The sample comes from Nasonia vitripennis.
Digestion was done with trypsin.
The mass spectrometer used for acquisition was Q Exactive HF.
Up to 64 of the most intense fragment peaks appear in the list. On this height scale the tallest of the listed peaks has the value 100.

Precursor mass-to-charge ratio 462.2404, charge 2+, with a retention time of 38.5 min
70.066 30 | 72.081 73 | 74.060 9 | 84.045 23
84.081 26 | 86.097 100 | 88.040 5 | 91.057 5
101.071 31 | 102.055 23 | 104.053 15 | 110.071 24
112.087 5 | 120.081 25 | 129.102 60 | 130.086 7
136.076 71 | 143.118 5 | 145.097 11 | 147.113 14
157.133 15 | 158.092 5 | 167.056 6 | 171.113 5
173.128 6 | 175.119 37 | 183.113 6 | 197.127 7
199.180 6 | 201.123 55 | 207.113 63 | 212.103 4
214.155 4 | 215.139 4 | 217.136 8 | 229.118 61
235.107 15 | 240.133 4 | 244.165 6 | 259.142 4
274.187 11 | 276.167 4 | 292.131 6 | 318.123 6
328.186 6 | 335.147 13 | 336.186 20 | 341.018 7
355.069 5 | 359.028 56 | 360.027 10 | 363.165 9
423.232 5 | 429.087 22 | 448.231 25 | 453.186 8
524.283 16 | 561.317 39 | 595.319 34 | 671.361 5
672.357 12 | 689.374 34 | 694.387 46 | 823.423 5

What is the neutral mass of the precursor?
M = (m/z − 1.00728) × 2 = 922.466 Da.

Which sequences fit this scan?
AYQILC(cam)R
Est. probability: 99%
Alternative assignments: none

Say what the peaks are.
y1: 175.119
y2: 335.147
y3: 448.231
y4: 561.317
y5: 689.374
b2: 235.107
b3: 363.165
y1-17: 158.092
y2-17: 318.123
a2: 207.113
immonium Q-17: 84.045
immonium L/I: 86.097
immonium Q: 101.071
immonium R-17: 112.087
immonium Y: 136.076

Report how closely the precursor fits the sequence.
The theoretical m/z is 462.2420, which gives an error of -3.5 ppm.